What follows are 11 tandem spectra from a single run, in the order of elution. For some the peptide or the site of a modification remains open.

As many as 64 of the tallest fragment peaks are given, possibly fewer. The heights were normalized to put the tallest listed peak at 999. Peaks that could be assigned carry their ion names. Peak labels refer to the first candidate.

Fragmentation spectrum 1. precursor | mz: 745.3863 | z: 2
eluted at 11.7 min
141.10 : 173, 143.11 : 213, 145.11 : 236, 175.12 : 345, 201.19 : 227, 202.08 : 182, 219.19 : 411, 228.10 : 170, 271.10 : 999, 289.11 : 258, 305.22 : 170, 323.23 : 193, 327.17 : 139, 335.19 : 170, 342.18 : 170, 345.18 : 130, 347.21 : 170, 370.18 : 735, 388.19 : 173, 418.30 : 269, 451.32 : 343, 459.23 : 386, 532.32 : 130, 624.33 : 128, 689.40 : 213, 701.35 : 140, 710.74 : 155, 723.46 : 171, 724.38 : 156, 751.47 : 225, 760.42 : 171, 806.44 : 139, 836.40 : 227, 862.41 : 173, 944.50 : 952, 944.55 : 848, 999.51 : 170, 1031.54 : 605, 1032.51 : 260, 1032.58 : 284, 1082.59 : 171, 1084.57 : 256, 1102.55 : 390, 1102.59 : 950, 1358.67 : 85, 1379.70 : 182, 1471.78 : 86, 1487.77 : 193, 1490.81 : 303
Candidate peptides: no confident match
Precursor neutral mass: 1488.758 Da

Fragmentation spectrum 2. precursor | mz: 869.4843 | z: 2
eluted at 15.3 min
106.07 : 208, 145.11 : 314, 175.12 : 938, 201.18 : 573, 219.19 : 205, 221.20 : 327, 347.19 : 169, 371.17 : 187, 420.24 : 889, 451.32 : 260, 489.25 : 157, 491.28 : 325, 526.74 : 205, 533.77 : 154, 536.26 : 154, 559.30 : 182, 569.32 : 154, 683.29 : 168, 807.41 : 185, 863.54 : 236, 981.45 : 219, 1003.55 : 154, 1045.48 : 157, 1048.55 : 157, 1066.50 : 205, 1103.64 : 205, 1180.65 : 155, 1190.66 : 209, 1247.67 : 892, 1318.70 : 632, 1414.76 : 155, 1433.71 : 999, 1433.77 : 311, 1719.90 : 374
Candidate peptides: no peptide assigned
Precursor neutral mass: 1736.954 Da

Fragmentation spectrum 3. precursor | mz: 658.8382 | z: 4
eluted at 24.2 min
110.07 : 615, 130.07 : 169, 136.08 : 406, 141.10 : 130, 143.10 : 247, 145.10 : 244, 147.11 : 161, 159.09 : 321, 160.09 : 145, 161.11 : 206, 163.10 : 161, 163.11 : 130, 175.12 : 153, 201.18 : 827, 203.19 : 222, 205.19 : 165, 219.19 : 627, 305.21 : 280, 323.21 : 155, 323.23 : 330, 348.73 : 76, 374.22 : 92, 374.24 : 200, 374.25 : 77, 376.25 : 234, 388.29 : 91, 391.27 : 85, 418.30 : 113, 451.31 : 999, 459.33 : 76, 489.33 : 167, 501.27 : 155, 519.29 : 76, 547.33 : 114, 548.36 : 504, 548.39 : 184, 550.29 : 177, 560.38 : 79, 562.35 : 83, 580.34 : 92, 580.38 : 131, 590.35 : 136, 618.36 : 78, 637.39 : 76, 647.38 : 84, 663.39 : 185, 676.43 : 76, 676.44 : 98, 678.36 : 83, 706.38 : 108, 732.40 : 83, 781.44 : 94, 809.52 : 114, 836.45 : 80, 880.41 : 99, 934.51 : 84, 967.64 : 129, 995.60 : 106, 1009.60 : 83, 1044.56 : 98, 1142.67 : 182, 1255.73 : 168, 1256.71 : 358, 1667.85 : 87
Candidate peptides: unidentified
Precursor neutral mass: 2631.324 Da

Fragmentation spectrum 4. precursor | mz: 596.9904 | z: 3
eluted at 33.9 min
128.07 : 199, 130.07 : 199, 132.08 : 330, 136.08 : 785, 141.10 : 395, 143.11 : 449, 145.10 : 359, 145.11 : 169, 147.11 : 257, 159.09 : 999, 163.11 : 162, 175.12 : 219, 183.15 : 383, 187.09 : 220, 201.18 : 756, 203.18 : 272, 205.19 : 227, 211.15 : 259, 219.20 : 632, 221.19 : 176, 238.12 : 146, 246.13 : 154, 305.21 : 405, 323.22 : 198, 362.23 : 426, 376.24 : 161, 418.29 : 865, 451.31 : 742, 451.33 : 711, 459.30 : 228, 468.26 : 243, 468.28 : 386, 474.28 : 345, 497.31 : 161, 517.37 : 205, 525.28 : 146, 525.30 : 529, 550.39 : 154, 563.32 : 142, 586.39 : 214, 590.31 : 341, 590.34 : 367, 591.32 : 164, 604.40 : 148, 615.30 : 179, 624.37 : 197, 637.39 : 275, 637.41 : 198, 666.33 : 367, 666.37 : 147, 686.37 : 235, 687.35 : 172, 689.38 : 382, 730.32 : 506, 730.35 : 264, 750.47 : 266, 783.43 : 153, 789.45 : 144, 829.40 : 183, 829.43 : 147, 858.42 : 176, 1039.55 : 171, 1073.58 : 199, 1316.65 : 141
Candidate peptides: unknown
Precursor neutral mass: 1787.949 Da

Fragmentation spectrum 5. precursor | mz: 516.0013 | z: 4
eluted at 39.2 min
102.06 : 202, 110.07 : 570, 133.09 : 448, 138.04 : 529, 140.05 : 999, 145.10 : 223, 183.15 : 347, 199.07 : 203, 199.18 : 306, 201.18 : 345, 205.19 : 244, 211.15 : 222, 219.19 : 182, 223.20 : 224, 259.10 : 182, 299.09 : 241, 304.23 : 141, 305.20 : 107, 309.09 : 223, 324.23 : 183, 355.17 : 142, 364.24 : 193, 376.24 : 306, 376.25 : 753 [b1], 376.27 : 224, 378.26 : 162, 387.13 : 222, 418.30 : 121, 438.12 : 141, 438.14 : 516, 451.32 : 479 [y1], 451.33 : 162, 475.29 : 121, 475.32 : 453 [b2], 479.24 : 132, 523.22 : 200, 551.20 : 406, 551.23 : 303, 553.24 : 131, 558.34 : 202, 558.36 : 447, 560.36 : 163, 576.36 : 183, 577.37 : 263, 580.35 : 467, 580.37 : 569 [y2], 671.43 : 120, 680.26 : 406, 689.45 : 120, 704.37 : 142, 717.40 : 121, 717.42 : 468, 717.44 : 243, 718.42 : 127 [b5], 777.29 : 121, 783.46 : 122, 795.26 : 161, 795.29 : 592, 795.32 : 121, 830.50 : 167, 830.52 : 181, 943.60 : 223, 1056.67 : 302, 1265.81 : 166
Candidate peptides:
- (itraq8)-AVGGEGEPWM(ox)M(ox)EK(itraq8)	tentative, 45%
Precursor neutral mass: 2059.976 Da

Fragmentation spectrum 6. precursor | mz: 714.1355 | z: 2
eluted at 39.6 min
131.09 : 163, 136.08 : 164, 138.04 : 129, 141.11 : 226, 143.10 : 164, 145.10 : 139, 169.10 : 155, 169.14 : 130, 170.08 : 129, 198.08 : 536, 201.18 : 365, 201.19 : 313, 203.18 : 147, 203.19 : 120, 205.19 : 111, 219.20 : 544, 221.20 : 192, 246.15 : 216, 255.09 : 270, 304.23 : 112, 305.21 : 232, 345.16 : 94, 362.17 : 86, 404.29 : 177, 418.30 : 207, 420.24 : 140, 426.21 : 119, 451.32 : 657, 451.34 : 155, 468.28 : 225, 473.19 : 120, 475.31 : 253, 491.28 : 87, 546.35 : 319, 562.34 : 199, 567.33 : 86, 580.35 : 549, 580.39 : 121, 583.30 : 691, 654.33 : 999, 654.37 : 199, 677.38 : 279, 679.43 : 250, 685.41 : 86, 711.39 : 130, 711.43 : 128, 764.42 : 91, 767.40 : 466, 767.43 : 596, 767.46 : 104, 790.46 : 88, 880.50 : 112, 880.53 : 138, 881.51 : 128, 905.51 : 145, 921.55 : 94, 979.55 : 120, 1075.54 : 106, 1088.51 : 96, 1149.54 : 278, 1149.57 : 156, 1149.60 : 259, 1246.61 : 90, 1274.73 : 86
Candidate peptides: unknown
Precursor neutral mass: 1426.256 Da

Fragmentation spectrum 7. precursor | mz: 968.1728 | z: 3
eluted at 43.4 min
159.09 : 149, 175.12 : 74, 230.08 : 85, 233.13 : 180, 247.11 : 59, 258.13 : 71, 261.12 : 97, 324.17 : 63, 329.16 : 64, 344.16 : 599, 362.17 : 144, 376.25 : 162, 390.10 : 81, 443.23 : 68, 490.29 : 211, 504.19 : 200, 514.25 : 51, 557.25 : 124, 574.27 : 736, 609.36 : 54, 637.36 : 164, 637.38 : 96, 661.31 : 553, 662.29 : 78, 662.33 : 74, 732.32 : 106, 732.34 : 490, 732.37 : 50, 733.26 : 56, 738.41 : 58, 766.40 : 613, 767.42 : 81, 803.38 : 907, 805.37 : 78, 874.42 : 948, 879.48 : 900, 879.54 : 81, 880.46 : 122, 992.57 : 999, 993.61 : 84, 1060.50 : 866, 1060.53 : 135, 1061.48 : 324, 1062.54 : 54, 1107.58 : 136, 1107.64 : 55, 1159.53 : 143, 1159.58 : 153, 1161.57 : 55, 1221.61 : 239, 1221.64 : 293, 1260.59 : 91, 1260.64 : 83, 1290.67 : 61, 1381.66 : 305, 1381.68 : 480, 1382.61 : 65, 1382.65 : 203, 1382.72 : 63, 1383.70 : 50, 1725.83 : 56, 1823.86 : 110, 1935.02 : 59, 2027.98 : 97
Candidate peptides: not identified
Precursor neutral mass: 2901.497 Da

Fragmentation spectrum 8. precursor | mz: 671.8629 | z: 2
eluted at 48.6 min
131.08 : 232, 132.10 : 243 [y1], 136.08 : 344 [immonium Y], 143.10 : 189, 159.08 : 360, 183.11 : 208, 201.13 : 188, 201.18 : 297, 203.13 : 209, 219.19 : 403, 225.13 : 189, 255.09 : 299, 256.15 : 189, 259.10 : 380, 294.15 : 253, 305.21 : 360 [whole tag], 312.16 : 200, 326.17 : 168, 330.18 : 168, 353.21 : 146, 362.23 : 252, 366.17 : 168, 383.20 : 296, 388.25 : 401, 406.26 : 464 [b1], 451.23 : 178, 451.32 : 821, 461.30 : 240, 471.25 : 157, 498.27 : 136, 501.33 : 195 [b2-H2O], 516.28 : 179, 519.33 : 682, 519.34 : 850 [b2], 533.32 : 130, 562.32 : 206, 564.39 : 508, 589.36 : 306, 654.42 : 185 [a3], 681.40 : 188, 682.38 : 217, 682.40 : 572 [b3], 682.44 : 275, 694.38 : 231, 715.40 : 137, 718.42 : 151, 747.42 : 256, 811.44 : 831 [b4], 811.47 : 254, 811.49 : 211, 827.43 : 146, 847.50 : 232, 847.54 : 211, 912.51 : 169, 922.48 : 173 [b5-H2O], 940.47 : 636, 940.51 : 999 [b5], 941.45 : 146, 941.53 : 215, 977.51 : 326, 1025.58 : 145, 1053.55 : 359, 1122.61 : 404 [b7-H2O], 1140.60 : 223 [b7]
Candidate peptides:
- (itraq8)-TIYEELSAI	fairly confident, 85%
Calculated mass: 1341.7335 Da
Precursor neutral mass: 1341.711 Da

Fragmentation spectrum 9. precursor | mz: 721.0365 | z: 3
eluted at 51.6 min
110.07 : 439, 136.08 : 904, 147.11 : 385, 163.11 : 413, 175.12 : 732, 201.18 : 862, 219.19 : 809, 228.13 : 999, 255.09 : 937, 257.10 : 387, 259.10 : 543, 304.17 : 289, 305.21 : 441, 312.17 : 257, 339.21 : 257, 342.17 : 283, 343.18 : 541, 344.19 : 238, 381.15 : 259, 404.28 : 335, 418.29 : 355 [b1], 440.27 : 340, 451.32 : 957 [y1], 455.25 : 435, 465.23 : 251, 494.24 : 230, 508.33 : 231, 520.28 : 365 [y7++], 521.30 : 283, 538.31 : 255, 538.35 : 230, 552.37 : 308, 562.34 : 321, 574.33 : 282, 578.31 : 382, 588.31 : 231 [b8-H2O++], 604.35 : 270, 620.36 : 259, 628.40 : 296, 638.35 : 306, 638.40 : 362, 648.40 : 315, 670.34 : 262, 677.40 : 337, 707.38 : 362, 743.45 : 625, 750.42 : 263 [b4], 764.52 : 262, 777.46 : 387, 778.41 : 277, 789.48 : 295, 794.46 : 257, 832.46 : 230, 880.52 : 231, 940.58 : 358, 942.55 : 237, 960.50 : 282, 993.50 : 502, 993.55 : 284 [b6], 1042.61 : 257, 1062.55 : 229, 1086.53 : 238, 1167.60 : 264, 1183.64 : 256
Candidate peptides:
- (itraq8)-LNSMSREASEVSDK(itraq8)	doubtful, 25%
Precursor neutral mass: 2160.088 Da

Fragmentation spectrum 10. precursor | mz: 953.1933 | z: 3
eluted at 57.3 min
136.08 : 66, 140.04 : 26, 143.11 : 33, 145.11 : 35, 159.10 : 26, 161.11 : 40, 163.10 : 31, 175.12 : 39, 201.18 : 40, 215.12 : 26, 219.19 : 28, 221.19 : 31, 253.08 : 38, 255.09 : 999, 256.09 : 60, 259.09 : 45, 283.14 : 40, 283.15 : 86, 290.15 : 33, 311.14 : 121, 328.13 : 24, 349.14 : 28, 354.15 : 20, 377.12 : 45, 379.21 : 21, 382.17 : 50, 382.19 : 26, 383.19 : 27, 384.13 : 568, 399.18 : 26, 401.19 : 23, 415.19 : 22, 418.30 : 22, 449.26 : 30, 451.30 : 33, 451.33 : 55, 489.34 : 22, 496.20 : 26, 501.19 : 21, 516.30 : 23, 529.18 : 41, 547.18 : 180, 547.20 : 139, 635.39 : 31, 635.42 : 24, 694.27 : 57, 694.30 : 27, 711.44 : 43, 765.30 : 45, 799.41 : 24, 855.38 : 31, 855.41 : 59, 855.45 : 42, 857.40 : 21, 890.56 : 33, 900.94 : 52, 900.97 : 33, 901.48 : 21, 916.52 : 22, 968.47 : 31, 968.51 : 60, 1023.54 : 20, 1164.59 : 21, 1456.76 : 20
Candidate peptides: no peptide assigned
Precursor neutral mass: 2856.558 Da

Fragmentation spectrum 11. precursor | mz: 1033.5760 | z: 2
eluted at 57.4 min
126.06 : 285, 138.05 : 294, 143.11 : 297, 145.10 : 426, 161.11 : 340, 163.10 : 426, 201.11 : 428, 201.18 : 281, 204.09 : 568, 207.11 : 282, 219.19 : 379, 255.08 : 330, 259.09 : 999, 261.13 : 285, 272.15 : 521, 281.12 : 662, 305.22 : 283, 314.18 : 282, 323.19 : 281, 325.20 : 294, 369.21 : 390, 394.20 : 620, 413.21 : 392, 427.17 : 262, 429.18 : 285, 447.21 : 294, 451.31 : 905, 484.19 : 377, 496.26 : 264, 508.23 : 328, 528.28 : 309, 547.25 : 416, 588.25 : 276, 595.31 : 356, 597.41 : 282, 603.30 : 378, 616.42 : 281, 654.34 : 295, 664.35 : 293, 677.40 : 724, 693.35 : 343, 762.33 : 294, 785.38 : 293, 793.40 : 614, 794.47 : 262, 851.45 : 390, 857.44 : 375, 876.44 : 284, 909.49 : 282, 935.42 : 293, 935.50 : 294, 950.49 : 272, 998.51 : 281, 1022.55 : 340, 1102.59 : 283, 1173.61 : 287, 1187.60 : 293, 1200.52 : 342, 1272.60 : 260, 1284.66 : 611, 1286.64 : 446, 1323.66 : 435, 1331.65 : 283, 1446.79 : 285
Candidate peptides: unknown
Precursor neutral mass: 2065.137 Da

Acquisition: Sample species: Arachis hypogaea. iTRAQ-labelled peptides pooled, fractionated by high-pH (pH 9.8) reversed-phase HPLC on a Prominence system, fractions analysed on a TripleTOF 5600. Conditions of this sample: run type: fraction series; material: shell; extract: high-pH reversed-phase peptide fraction; itraq channels: mixed treatment conditions. Enzymatic digestion was performed using trypsin. Measurements were performed with TripleTOF 5600 as the instrument.